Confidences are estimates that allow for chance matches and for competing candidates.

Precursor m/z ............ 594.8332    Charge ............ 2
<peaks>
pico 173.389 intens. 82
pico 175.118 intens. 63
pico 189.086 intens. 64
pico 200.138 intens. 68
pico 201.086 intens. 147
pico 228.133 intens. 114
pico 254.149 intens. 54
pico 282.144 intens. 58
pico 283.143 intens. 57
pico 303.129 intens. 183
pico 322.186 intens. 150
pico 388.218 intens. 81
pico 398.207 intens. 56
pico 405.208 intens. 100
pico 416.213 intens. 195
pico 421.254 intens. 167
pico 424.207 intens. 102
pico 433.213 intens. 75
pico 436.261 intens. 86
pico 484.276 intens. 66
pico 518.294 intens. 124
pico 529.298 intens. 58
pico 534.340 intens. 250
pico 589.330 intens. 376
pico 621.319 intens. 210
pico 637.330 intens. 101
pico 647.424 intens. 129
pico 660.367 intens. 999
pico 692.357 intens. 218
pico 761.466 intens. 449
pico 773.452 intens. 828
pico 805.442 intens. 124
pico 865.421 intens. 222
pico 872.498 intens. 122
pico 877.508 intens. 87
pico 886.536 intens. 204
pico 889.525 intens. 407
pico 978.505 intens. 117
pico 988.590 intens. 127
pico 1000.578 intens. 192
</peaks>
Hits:
  TSNLLAALTER - 99%
PTMs: none
Chemical formula: C50H89N15O18
Mass error: +0.7 ppm
Share of listed intensity explained: 51%
Backbone bonds with an ion: 8 of 10
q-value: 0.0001
Neutral mass: 1187.652 Da
Labelled peaks:
<peaks>
pico 173.389 intens. 82 "none"
pico 175.118 intens. 63 "y1"
pico 189.086 intens. 64 "b2"
pico 200.138 intens. 68 "int. NL-CO"
pico 201.086 intens. 147 "none"
pico 228.133 intens. 114 "int. NL"
pico 254.149 intens. 54 "none"
pico 282.144 intens. 58 "none"
pico 283.143 intens. 57 "none"
pico 303.129 intens. 183 "b3"
pico 322.186 intens. 150 "none"
pico 388.218 intens. 81 "a4"
pico 398.207 intens. 56 "b4-H2O"
pico 405.208 intens. 100 "y3"
pico 416.213 intens. 195 "b4"
pico 421.254 intens. 167 "none"
pico 424.207 intens. 102 "none"
pico 433.213 intens. 75 "none"
pico 436.261 intens. 86 "none"
pico 484.276 intens. 66 "none"
pico 518.294 intens. 124 "y4"
pico 529.298 intens. 58 "b5"
pico 534.340 intens. 250 "none"
pico 589.330 intens. 376 "y5"
pico 621.319 intens. 210 "none"
pico 637.330 intens. 101 "none"
pico 647.424 intens. 129 "none"
pico 660.367 intens. 999 "y6"
pico 692.357 intens. 218 "none"
pico 761.466 intens. 449 "none"
pico 773.452 intens. 828 "y7"
pico 805.442 intens. 124 "none"
pico 865.421 intens. 222 "none"
pico 872.498 intens. 122 "none"
pico 877.508 intens. 87 "none"
pico 886.536 intens. 204 "y8"
pico 889.525 intens. 407 "none"
pico 978.505 intens. 117 "none"
pico 988.590 intens. 127 "none"
pico 1000.578 intens. 192 "y9"
</peaks>
Likely co-fragmented peptide: EAVQNLLVFR (2+), giving b2 = 201.086; y2 = 322.186; y3 = 421.254; y4 = 534.340; y5 = 647.424; y6 = 761.466; y7 = 889.525; y8 = 988.590

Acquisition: The analysed material came from Ferrimicrobium acidiphilum DSM 19497. Conditions of this sample: run type: fraction series; strain: DSM 19497; material: cells; fraction: basic reverse phase fraction 12. The proteins had been digested by trypsin. Acquisition: HCD on Orbitrap Fusion.